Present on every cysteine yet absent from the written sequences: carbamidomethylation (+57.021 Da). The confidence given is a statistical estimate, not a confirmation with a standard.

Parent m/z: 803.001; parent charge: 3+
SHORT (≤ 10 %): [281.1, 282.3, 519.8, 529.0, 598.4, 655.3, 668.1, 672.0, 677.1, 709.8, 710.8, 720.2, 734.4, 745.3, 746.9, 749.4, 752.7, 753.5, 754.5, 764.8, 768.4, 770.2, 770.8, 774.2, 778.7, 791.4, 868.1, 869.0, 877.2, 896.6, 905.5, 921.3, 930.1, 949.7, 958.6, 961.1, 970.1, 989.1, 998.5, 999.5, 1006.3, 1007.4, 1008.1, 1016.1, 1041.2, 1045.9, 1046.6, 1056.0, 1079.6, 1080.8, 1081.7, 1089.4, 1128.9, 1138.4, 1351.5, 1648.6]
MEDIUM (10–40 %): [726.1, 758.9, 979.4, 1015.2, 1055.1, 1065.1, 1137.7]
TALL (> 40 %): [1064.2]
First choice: EEKKDEPAEES[Phospho]DGDLGFGLFD
Chance of being right: 99%
Competing matches: n/a
Intensity explained: 56%; Bonds covered: 5 of 20; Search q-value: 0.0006; Order not shown by the fragments: E1-E6, P7-S11, D12-G18
Fragment matches:
  1064.2 b19++
  1055.1 y10
  758.9 b6
  1137.7 b20++
  1015.2 b19-H3PO4++
  726.1 b20-H3PO4+++ or b12-NH3++
  1007.4 b18++
  709.8 b19+++
  770.2 parent-H3PO4+++
  930.1 b17-H3PO4++
  753.5 b13-H2O++

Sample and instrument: Derived from Arabidopsis thaliana. Recorded for this sample: material: guard cell protoplasts; extract: phosphopeptides (HAMMOC enrichment). The digestion used trypsin. Instrument of acquisition: LTQ Orbitrap. Fragment tolerance: 0.5 m/z.